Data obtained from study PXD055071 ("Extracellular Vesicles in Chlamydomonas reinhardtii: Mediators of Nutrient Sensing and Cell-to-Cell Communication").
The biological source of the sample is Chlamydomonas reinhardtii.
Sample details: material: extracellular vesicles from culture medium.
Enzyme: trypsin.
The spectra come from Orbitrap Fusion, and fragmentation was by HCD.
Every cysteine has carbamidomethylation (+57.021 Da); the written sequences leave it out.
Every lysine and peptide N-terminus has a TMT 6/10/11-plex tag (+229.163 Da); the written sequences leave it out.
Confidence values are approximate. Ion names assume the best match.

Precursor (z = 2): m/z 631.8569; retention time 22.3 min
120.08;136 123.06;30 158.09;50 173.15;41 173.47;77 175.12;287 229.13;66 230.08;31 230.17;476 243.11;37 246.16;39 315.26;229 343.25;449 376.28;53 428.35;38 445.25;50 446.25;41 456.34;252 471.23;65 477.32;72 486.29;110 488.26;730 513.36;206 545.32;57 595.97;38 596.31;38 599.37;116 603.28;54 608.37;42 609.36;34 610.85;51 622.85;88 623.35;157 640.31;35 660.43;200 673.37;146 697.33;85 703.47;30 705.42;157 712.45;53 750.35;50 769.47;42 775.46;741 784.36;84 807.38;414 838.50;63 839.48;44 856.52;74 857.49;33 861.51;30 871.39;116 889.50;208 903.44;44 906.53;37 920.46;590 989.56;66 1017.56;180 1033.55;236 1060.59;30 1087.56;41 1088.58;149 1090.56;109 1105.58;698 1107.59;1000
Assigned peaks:
ion	m/z
b5	775.46
y4	488.26
y8	920.46
tag ion	230.17
b1	343.25
y7	807.38
y1	175.12
b2	456.34
a1	315.26
b6	889.50
b3	513.36
b4	660.43
b7	1017.56
parent-NH3++	623.35
F immonium	120.08
parent-H2O++	622.85
y2-NH3	229.13
a7	989.56
y4-NH3	471.23
y1-NH3	158.09
y6	750.35
y8-NH3	903.44
y2	246.16
a2	428.35
internal NQ	243.11
internal DN	230.08
a6	861.51
Sequence: LLGFDNQAR, almost certain
Mods: only the fixed ones | Monoisotopic mass: 1261.6982 Da | Precursor mass error: +0.8 ppm | Intensity explained: 58% | Cleavages seen: 8 of 8 | From protein: Uncharacterized protein (CHLRE_09g407700v5, A0A2K3DFE4) | Protein positions: 106-114 | Measured neutral mass: 1261.699 Da
Likely co-fragmented peptide: TDVQPSLTDPMTK/3 at m/z 631.01, with y1 376.28, b2 446.25, y2 477.32, b3 545.32, y3 608.37, b4 673.37, y4 705.42